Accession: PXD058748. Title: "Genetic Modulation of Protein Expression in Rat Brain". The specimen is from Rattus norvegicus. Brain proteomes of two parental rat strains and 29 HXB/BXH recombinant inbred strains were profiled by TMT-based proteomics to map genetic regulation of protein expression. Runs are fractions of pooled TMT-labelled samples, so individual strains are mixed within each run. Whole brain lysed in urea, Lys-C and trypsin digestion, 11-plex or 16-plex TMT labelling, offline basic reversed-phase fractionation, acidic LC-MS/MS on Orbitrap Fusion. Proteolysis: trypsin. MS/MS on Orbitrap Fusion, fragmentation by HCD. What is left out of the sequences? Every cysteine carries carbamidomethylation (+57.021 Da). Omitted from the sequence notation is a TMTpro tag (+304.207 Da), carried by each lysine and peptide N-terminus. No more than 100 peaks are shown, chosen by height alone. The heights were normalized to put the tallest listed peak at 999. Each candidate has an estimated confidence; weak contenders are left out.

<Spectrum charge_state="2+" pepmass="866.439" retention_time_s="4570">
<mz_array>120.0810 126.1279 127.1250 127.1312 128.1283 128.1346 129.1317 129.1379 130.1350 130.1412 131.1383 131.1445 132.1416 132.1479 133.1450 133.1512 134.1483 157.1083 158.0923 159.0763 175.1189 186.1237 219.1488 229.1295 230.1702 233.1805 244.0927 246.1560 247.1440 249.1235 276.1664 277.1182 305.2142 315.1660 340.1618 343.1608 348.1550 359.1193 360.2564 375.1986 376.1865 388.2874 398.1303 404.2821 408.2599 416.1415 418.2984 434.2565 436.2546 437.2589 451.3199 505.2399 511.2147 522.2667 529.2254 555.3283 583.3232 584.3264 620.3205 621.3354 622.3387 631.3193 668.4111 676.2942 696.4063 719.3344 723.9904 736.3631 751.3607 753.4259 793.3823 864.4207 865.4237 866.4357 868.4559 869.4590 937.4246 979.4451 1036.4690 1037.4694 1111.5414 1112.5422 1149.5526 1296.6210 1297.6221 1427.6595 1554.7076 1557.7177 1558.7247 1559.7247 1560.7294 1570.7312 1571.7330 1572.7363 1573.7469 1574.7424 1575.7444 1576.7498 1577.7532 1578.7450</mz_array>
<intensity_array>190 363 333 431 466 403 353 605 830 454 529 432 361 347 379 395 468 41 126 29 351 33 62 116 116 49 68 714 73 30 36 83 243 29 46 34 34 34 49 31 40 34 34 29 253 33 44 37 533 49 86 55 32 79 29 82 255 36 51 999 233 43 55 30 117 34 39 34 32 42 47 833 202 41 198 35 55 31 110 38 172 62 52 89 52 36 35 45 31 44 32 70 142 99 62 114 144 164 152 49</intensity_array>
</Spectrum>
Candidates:
* MFLGDAGDVFEAR [99%]
Chemical formula: C71[13C]7H119N17[15N]2O23S
Share of listed intensity explained: 87%
Backbone bonds with an ion: 12 of 12
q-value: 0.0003
Measured neutral mass: 1730.863 Da
Stretches of unproven order: none
Fragment assignments: 621.3354 y(5); 864.4207 y(8); 130.1350 reporter ion; 246.1560 y(2); 129.1379 reporter ion; 436.2546 b(1); 131.1383 reporter ion; 134.1483 reporter ion; 128.1283 reporter ion; 130.1412 reporter ion; 131.1445 reporter ion; 127.1312 reporter ion; 128.1346 reporter ion; 133.1512 reporter ion; 133.1450 reporter ion; 126.1279 reporter ion; 132.1416 reporter ion; 129.1317 reporter ion; 175.1189 y(1); 132.1479 reporter ion; 127.1250 reporter ion; 583.3232 b(2); 408.2599 a(1); 305.2142 tag ion; 622.3387 y(5) M+1; 865.4237 y(8) M+1; 868.4559 b(5); 120.0810 Imm-F; 1111.5414 b(8); 158.0923 y(1)-NH3; 696.4063 b(3); 229.1295 y(2)-NH3; 1036.4690 y(10); 1296.6210 y(12); 277.1182 internal-FE; 555.3283 a(2); 522.2667 y(4); 247.1440 internal-VF; 244.0927 internal-GDA; 219.1488 internal-VF-CO; 1112.5422 b(8) M+1; 668.4111 a(3); 505.2399 y(4)-NH3; 1149.5526 y(11); 1297.6221 y(12) M+1; 437.2589 b(1) M+1; 793.3823 y(7); 753.4259 b(4); 866.4357 precursor 2+; 157.1083 y(1)-H2O; 376.1865 internal-VFE; 1037.4694 y(10) M+1; 584.3264 b(2) M+1; 869.4590 b(5) M+1; 359.1193 internal-DAGD; 348.1550 internal-FEA; 343.1608 internal-AGDV; 719.3344 y(6)-NH3; 736.3631 y(6); 979.4451 y(9); 375.1986 y(3); 249.1235 internal-FE-CO